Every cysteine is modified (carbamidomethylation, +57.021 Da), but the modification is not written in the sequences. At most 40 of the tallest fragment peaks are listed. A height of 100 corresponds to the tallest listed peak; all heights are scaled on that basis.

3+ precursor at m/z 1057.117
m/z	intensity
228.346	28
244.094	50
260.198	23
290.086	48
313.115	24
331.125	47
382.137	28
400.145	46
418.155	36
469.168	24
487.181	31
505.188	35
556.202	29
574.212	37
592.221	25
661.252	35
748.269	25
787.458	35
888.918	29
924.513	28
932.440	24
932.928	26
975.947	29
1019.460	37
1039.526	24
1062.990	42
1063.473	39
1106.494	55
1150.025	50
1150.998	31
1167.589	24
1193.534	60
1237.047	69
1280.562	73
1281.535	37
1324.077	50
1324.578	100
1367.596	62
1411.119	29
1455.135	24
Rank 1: SSSSSSSSSSSSSSSSSSSSSSSGADHGELEVLK
Probability: 99%
PTMs: none
Monoisotopic mass: 3168.3298 Da
Backbone bonds with an ion: 18 of 33
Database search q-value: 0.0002
Source protein: Transmembrane protein 40 (Tmem40, E9Q6I9)
Position in protein: 45-78
Measured neutral mass: 3168.329 Da
Residues whose order the peaks leave open: G24-A25, G28-V32, L33-K34
Interpreted peaks: 244.09 = b3-H2O, 260.20 = y2, 331.13 = b4-H2O, 418.16 = b5-H2O, 505.19 = b6-H2O, 592.22 = b7-H2O, 787.46 = y7, 888.92 = y18++, 924.51 = y8, 932.44 = y19++, 975.95 = y20++, 1019.46 = y21++, 1039.53 = y9, 1062.99 = y22++, 1106.49 = y23++, 1150.03 = y24++, 1167.59 = y11, 1193.53 = y25++, 1237.05 = y26++, 1280.56 = y27++, 1324.08 = y28++, 1324.58 = y28++ M+1, 1367.60 = y29++, 1411.12 = y30++

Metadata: The biological material was derived from Mus musculus. Sample details: material: platelet lysate; extract: HILIC glycopeptide enrichment of tryptic peptides. The proteins had been digested by trypsin. Instrument and fragmentation method: Orbitrap Exploris 480, HCD.